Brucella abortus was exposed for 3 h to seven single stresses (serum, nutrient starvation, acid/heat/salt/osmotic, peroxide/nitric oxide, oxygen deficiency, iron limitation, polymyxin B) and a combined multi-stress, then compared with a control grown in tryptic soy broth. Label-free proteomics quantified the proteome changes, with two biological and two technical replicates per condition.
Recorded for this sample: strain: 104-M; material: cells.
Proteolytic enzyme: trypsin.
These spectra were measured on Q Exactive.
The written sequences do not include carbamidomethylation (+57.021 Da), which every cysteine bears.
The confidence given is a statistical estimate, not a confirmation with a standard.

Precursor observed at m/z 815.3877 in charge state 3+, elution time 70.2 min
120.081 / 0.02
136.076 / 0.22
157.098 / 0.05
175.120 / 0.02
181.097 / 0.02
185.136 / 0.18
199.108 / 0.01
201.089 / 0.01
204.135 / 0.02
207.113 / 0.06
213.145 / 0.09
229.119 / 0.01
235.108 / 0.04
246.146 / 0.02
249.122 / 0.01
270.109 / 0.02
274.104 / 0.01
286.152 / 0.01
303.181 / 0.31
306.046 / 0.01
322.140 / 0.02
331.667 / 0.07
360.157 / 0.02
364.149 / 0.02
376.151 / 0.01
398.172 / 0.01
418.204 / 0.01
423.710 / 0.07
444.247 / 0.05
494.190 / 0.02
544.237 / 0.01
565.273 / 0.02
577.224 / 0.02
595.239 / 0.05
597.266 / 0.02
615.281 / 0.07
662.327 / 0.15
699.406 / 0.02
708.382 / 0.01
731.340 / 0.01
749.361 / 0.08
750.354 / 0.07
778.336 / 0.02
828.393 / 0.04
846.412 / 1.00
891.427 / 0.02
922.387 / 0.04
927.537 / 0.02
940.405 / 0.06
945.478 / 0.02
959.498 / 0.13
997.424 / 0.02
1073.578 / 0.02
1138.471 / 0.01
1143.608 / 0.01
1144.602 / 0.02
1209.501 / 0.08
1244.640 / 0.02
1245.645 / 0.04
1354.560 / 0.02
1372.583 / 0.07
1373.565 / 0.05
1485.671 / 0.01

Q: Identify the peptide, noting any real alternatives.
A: AYSGDTPTFGPDYIIPSPFDQR [firm]

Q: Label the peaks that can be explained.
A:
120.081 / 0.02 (F immonium)
136.076 / 0.22 (Y immonium)
157.098 / 0.05 (none)
175.120 / 0.02 (y1)
181.097 / 0.02 (internal TP-H2O)
185.136 / 0.18 (none)
199.108 / 0.01 (internal TP)
201.089 / 0.01 (none)
204.135 / 0.02 (none)
207.113 / 0.06 (a2)
213.145 / 0.09 (none)
229.119 / 0.01 (none)
235.108 / 0.04 (b2)
246.146 / 0.02 (none)
249.122 / 0.01 (internal TF)
270.109 / 0.02 (internal GPD)
274.104 / 0.01 (internal GDT)
286.152 / 0.01 (y2-NH3)
303.181 / 0.31 (y2)
306.046 / 0.01 (none)
322.140 / 0.02 (b3)
331.667 / 0.07 (y5^2)
360.157 / 0.02 (internal PFD)
364.149 / 0.02 (none)
376.151 / 0.01 (internal PDY)
398.172 / 0.01 (none)
418.204 / 0.01 (y3)
423.710 / 0.07 (y7^2)
444.247 / 0.05 (none)
494.190 / 0.02 (b5)
544.237 / 0.01 (internal PSPFD)
565.273 / 0.02 (y4)
577.224 / 0.02 (b6-H2O)
595.239 / 0.05 (b6)
597.266 / 0.02 (none)
615.281 / 0.07 (internal PTFGPD)
662.327 / 0.15 (y5)
699.406 / 0.02 (none)
708.382 / 0.01 (none)
731.340 / 0.01 (y6-H2O)
749.361 / 0.08 (y6)
750.354 / 0.07 (none)
778.336 / 0.02 (none)
828.393 / 0.04 (y7-H2O)
846.412 / 1.00 (y7)
891.427 / 0.02 (none)
922.387 / 0.04 (b9-H2O)
927.537 / 0.02 (none)
940.405 / 0.06 (b9)
945.478 / 0.02 (none)
959.498 / 0.13 (y8)
997.424 / 0.02 (b10)
1073.578 / 0.02 (none)
1138.471 / 0.01 (none)
1143.608 / 0.01 (none)
1144.602 / 0.02 (none)
1209.501 / 0.08 (b12)
1244.640 / 0.02 (none)
1245.645 / 0.04 (none)
1354.560 / 0.02 (b13-H2O)
1372.583 / 0.07 (b13)
1373.565 / 0.05 (none)
1485.671 / 0.01 (b14)

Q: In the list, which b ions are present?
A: b2, b3, b5, b6, b9, b10, b12, b13 and b14.

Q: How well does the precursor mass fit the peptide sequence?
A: +3.3 ppm, based on a calculated m/z of 815.3850.